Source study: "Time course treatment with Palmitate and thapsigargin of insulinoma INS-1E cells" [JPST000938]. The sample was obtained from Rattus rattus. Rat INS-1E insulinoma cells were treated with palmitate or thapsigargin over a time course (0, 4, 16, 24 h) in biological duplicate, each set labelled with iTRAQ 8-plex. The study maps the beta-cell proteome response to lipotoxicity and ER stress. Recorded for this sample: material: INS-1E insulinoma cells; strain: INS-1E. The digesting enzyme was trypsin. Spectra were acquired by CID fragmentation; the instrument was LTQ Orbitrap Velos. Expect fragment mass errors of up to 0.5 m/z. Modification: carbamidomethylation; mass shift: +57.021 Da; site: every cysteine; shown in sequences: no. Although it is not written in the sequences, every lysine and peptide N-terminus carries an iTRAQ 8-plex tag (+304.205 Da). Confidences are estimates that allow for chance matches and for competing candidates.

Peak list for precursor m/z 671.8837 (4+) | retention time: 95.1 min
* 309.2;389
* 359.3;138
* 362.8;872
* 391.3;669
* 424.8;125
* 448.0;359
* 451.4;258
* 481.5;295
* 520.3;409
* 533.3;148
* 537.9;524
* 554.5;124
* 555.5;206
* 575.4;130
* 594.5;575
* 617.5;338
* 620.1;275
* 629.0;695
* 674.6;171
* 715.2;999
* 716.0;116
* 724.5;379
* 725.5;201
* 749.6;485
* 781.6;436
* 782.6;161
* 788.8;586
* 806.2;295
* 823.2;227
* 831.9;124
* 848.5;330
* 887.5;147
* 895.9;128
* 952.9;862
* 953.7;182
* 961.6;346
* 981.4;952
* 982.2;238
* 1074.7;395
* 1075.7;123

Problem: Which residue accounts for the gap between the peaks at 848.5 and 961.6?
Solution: The gap equals 113.1 and corresponds to leucine or isoleucine (L/I), which has a residue mass of 113.1.

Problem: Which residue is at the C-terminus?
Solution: Lysine [K].

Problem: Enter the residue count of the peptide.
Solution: A total of 18 residues.

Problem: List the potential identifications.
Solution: DVTEVLILQLFSQIGP(+15.99)CK - 90%

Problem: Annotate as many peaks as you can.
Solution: 451.4 (y1); 724.5 (y3); 362.8 (y3++); 781.6 (y4); 391.3 (y4++); 448.0 (y5++); 555.5 (y7++); 629.0 (y8++); 806.2 (y11++); 848.5 (b5); 424.8 (b5++); 961.6 (b6); 481.5 (b6++); 1074.7 (b7); 715.2 (b10++); 788.8 (b11++); 831.9 (b12++); 895.9 (b13++); 952.9 (b14++); 981.4 (b15++); 823.2 (b12-H2O++); 749.6 (y10++ or b4); 725.5 (y3 M+1); 782.6 (y4 M+1); 1075.7 (b7 M+1)

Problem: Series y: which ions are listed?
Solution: y1, y3, y4, y5, y7, y8 and y11.

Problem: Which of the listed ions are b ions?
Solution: b5, b6, b7, b10, b11, b12, b13, b14 and b15.